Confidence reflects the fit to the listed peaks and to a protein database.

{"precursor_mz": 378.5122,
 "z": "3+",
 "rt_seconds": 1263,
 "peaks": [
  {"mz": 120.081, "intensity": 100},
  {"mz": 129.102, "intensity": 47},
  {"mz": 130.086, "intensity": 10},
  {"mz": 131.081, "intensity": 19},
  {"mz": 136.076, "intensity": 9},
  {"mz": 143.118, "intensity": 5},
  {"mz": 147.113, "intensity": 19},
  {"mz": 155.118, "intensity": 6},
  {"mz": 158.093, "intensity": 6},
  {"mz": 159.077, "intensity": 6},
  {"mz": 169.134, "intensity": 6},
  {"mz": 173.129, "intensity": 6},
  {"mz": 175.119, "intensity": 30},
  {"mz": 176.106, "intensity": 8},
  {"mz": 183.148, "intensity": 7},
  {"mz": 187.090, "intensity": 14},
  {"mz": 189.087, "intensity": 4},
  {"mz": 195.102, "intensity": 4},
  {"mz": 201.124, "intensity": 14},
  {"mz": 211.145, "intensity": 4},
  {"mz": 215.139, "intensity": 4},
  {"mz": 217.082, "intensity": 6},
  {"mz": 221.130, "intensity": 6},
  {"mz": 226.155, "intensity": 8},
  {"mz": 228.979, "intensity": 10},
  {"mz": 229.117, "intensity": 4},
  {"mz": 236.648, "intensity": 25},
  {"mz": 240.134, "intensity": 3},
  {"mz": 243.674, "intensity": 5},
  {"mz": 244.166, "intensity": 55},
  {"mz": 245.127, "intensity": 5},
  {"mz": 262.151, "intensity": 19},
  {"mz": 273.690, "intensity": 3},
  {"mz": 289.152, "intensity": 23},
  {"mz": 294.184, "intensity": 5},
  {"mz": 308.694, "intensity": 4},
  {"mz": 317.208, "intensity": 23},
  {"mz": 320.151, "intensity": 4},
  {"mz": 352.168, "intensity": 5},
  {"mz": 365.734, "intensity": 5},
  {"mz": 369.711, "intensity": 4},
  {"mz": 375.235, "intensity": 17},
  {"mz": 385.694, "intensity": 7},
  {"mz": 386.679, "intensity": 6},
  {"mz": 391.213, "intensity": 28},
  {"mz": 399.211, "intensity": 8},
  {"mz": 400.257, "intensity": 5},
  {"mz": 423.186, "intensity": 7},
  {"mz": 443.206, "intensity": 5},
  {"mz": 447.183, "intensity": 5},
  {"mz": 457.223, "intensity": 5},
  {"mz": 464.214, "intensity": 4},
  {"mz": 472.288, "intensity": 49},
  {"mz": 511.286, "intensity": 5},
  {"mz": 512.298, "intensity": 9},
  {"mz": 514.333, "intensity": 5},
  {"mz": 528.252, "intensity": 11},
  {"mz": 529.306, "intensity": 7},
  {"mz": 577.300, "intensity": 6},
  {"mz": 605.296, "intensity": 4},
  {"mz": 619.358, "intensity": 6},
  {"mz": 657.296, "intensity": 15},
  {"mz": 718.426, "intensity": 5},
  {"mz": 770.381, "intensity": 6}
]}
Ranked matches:
* FTDLEEHSR (99%)
Mods: none | Elemental formula: C48H72N14O18 | Precursor mass error: -0.1 ppm | Explained intensity: 28% | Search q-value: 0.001 | Specificity: one end was not made by the enzyme | Residues whose order the peaks leave open: F1-T2
Peak assignments: 120.08 [F immonium], 158.09 [y1-NH3], 175.12 [y1], 221.13 [a2], 245.13 [y2-NH3], 262.15 [y2], 385.69 [y6^2], 399.21 [y3], 443.21 [y7^2], 528.25 [y4], 657.30 [y5], 770.38 [y6]

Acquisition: Recorded for this sample: organism: Metallosphaera javensis; material: whole cells; treatment: none (host monoculture). Enzymatic digestion was performed using trypsin. MS2 spectra: HCD, acquired on Orbitrap Exploris 480.